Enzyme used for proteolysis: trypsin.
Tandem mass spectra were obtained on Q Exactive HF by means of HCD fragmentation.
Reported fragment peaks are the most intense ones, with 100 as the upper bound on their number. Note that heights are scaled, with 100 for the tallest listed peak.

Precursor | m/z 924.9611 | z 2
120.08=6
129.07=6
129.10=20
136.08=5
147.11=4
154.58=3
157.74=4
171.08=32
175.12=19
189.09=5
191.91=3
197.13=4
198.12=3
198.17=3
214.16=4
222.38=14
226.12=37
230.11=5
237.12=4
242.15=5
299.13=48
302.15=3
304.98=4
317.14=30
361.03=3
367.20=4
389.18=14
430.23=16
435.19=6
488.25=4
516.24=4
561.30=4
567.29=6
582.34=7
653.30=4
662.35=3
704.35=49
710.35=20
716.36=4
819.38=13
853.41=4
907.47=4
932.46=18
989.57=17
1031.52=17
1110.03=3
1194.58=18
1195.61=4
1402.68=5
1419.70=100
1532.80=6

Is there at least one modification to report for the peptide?
Nope.

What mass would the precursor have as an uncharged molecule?
Taking the proton mass 1.00728 off the m/z and then multiplying by 2 gives 1847.908 Da.

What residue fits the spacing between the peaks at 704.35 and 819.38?
The residue matching the gap of 115.03 is aspartate (D), residue mass 115.03.

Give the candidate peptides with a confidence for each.
* STQLPQYVLDHYTQR	0.99

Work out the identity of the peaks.
175.12,y1+
567.29,y4+
704.35,y5+
819.38,y6+
932.46,y7+
1031.52,y8+
1194.58,y9+
1419.70,y11+
710.35,y11++
1532.80,y12+
189.09,b2+
317.14,b3+
430.23,b4+
1402.68,y11-NH3+
171.08,b2-H2O+
299.13,b3-H2O+
198.12,int. PQ-CO
214.16,int. QL-CO
226.12,int. PQ
230.11,int. TQ
242.15,int. QL
389.18,int. PQY
488.25,int. PQYV
136.08,imm Y

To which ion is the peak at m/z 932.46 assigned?
Ion y7+ is the peak at m/z 932.46: the last 7 residues (LDHYTQR), charge 1+.

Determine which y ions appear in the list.
y1, y4, y5, y6, y7, y8, y9, y11 and y12.

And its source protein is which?
ATP-dependent RNA helicase TDRD9 (Tdrd9, Q14BI7), residues 164 to 178.

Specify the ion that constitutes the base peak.
mz=1419.70; ion=y11+; description=the last 11 residues (PQYVLDHYTQR), charge 1+